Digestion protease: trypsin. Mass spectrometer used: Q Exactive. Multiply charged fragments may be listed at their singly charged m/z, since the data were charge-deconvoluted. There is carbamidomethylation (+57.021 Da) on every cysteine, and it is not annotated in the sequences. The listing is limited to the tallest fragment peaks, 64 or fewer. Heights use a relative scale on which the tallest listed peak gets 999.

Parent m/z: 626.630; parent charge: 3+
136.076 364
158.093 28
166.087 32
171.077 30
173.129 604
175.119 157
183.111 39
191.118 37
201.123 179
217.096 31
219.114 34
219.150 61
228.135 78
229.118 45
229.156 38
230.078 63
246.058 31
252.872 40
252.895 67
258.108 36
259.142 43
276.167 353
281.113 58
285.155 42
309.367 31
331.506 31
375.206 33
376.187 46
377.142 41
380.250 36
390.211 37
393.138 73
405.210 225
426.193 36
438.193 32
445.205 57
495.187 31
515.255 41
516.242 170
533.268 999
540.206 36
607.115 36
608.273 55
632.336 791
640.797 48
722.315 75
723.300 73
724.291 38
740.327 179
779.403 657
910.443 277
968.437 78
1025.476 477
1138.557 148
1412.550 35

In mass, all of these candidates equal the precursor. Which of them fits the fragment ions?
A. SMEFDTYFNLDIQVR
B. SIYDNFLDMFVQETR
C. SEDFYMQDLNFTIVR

SIYDNFLDMFVQETR, candidate B.

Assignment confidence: 99%
Assignments:
y1: 175.119
y2: 276.167
y3: 405.210
y4: 533.268
y5: 632.336
y6: 779.403
y6^2: 390.211
y7: 910.443
y8: 1025.476
y9: 1138.557
b2: 201.123
b6: 740.327
b8: 968.437
y1-NH3: 158.093
y2-NH3: 259.142
y4-H2O: 515.255
y4-NH3: 516.242
b2-H2O: 183.111
b6-H2O: 722.315
b6-NH3: 723.300
a2: 173.129
internal-VQ: 228.135
internal-LD: 229.118
internal-DN: 230.078
internal-QE: 258.108
internal-NFL: 375.206
internal-FLD: 376.187
internal-YDN: 393.138
internal-YDNF: 540.206
immonium Y: 136.076